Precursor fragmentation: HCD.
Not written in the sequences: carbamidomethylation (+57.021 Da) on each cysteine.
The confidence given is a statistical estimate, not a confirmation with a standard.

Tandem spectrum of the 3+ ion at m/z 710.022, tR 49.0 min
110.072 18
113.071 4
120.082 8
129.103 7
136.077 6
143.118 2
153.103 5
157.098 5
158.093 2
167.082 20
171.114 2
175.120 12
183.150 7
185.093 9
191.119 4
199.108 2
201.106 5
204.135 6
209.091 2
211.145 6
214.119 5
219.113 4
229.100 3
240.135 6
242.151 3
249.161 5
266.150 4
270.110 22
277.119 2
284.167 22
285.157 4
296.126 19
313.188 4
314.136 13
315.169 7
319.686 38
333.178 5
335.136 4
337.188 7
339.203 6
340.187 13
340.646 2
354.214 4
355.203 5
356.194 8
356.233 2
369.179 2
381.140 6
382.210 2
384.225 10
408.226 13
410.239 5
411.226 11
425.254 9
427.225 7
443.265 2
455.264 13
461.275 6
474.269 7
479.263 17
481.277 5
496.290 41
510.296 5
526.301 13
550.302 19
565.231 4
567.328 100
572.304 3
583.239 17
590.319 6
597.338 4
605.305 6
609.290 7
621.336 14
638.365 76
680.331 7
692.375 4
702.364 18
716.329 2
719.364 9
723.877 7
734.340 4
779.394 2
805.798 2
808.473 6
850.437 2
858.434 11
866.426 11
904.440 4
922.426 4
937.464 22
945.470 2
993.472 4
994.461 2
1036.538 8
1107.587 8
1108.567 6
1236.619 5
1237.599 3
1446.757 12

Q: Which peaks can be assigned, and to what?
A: 120.082 [immonium F], 129.103 [y1-H2O], 204.135 [y2], 266.150 [b3-H2O], 284.167 [b3], 315.169 [y3-H2O], 333.178 [y3], 443.265 [y4-H2O], 461.275 [y4], 572.304 [y5-H2O], 590.319 [y5], 719.364 [y6], 723.877 [y13^2], 858.434 [y16^2], 866.426 [y7], 937.464 [y8], 1036.538 [y9], 1107.587 [y10], 1236.619 [y11], 1446.757 [y13]

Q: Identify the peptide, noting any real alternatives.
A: VPSEPGDPLEAVAFEEKEGK, probability 99%

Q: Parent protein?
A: Tyrosine 3-monooxygenase (TH, P07101), residues 91 to 110.